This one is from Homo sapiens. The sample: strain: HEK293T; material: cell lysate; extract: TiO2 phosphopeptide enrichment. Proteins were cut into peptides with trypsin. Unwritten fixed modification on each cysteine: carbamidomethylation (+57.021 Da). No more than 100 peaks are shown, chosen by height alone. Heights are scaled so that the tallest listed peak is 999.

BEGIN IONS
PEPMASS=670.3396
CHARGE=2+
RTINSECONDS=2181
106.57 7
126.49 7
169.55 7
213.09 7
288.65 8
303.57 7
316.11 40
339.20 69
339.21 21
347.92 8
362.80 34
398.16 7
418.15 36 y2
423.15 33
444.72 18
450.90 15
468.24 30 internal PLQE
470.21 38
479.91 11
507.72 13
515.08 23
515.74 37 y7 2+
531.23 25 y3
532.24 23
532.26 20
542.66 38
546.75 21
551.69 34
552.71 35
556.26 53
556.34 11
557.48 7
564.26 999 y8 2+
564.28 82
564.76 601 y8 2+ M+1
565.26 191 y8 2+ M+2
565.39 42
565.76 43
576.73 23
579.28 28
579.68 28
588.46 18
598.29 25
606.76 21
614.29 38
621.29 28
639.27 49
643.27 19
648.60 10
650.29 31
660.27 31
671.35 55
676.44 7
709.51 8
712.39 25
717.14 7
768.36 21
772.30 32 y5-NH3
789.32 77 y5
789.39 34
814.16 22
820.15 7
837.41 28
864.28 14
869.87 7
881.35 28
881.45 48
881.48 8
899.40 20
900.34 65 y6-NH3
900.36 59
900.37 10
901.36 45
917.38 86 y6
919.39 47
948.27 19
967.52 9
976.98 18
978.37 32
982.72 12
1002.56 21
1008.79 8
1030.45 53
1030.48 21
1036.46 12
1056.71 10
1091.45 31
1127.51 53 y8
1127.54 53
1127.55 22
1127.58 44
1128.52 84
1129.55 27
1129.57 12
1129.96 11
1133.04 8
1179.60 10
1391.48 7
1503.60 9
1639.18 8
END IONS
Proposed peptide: LVPLQEEIY[Phospho]R - high
Modified residues: phosphorylation on Y9
Chemical formula: C58H95N14O20P
Calculated monoisotopic mass: 1338.6585 Da
Matched intensity: 51%
Cleavages seen: 6 of 9
Protein match: DNA excision repair protein ERCC-6-like (ERCC6L, Q2NKX8)
Position in protein: 373-382
Organism: Homo sapiens
Observed mass: 1338.665 Da
Residues whose order the peaks leave open: L1-V2, Y9-R10